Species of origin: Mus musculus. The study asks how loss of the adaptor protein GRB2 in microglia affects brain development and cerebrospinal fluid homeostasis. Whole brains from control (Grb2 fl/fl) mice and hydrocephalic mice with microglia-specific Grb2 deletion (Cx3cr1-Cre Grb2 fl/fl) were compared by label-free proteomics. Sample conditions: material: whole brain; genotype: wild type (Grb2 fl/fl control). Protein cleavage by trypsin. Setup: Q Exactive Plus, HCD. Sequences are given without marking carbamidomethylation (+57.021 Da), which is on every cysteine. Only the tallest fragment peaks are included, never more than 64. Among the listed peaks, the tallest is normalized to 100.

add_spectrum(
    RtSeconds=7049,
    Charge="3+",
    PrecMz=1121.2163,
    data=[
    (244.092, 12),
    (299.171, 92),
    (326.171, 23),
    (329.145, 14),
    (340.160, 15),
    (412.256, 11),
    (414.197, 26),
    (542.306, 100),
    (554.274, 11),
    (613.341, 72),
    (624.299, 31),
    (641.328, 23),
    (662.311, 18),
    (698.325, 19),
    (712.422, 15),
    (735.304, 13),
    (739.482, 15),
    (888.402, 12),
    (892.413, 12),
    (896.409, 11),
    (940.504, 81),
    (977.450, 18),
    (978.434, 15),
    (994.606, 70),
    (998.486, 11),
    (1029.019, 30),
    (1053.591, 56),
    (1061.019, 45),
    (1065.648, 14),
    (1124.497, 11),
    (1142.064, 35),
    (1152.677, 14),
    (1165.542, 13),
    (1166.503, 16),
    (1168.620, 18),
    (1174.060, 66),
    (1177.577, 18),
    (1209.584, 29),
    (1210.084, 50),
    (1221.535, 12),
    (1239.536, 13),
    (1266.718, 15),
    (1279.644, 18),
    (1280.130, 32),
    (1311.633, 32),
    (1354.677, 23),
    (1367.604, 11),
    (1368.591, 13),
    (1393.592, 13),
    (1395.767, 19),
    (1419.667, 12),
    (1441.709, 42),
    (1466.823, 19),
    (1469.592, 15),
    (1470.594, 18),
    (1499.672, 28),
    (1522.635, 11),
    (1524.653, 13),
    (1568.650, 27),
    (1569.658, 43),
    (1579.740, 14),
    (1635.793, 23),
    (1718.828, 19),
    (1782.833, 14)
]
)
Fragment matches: 542.306 -> y5+, 613.341 -> y6+ +A, 712.422 -> y7+ +V, 940.504 -> y9+ +PM, 1053.591 -> y10+ +L, 1168.620 -> y11+ +D, 1354.677 -> y13+ +GE, 1441.709 -> y14+ +S, 1635.793 -> y16+ +GH, 1782.833 -> y17+ +M(ox), 1061.019 -> y21++, 1174.060 -> y23++ +PE, 1209.584 -> y24++ +A, 1311.633 -> y26++ +GF, 299.171 -> b3+ +VQA, 412.256 -> b4+ +L, 641.328 -> b6+ +ND, 1279.644 -> y12-H2O+, 1718.828 -> y17-CH4SO+, 1029.019 -> y21-CH4SO++, 1142.064 -> y23-CH4SO++, 1165.542 -> y23-NH3++, 624.299 -> b6-NH3+, 998.486 -> b10-NH3+, 326.171 -> DLP internal, 329.145 -> NDV internal, 340.160 -> APGN internal, 414.197 -> ALND internal, 1210.084 -> y24++ M+1
What it could be: {"VQALNDVGFAPEPAAVM(ox)GHSGEDLPMVAPGNVR": "very high, 99%"}
Modifications: oxidation on M17
Molecular formula: C145H229N41O47S2
Error: +1.2 ppm
Explained intensity: 62%
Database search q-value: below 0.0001
Protein: Neuronal cell adhesion molecule (Nrcam, Q810U4)
Protein positions: 815-847
Observed mass: 3360.627 Da
Order not shown by the fragments: V1-A3, N5-D6, G8-F9, P11-E12, P13-V16, G18-H19, G21-E22, P25-M26, P29-R33